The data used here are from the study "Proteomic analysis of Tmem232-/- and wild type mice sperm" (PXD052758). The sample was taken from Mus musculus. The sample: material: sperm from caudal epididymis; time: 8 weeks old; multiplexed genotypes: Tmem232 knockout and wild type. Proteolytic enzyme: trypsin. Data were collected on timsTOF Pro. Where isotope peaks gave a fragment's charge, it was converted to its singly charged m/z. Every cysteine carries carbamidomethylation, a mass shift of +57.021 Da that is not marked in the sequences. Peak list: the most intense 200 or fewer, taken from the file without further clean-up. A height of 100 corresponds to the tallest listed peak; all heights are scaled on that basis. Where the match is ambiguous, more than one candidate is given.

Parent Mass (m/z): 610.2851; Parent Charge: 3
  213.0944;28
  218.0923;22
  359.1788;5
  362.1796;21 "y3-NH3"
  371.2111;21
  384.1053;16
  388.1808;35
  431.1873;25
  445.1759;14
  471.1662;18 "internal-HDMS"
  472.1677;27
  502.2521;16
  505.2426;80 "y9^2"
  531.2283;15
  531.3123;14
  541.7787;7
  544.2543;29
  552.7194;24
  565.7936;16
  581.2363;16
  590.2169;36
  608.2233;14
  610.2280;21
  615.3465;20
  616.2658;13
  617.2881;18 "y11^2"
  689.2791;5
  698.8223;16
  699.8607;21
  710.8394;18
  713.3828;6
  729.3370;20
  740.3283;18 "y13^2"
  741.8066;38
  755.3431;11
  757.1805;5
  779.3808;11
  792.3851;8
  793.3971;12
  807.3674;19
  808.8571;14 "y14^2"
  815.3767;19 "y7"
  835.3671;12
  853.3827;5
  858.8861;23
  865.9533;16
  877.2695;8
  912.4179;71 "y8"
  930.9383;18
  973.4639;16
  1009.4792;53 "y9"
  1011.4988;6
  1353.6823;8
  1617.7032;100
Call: LVHDMSHPPSGEYFGR
Confidence: 0.90
Chemical formula: C81H117N23O24S
Precursor mass error: -1.5 ppm
Backbone bonds with an ion: 6 of 15
Source protein: Thyroid receptor-interacting protein 6 (Trip6, Q9Z1Y4)
Protein positions: 267-282
Protein's organism: Mus musculus
Residues the ladder does not order: L1-V2, D4-M5, S6-H7, S10-R16